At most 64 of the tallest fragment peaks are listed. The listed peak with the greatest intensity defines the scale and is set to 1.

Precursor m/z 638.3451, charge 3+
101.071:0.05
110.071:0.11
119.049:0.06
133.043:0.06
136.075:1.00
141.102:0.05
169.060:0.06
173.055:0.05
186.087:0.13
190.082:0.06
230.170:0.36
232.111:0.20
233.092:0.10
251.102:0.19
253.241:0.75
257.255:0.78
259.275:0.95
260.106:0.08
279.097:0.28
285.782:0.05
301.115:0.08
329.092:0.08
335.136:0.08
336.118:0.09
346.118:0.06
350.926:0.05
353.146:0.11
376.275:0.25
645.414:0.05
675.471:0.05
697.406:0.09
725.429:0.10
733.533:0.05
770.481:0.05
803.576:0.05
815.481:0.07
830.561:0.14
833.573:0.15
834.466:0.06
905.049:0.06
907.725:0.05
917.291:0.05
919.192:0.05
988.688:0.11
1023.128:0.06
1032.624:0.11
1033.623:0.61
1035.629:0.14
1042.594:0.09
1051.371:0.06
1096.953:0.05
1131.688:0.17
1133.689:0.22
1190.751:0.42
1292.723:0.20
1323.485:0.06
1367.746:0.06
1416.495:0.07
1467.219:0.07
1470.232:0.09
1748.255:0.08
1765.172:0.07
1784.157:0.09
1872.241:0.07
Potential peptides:
#1 YDGQC[Carbamidomethyl]VSDGVVK[TMT6plex]K[TMT6plex], firm, 99%
PTMs: carbamidomethylation on C5, a TMT 6/10/11-plex tag on K12 and a TMT 6/10/11-plex tag on K13 | Elemental formula: C77[13C]8H139N19[15N]2O26S | Calculated monoisotopic mass: 1912.0130 Da | Backbone bonds with an ion: 8 of 12 | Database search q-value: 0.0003 | From protein: Uncharacterized protein (MGAL_10B061575, A0A8B6EA84) | Location: 71-83 | Measured neutral mass: 1912.013 Da | Residues the ladder does not order: Y1-D2, S7-D8, G9-V11
Marked peaks:
immonium Y	136.075
y7	1190.751
whole tag	230.170
b2	279.097
y1	376.275
a2	251.102
y5	988.688
y9 2+	725.429
b3	336.118
internal-DGQ	301.115
internal-GQC[Carbamidomethyl]	346.118
immonium C(cam)	133.043
immonium Q	101.071
y2	733.533
y8 2+	645.414

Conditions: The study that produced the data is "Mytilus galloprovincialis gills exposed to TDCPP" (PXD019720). The sample originates from Mytilus galloprovincialis. Recorded for this sample: run type: fraction series; material: gills; mixed conditions: control, solvent control (acetone) and TDCPP 10 µg/L at 7 and 28 days; extract: high pH reversed-phase peptide fraction; fraction: fraction 3. The digest was prepared with trypsin. The mass spectrometer used for acquisition was LTQ Orbitrap Elite.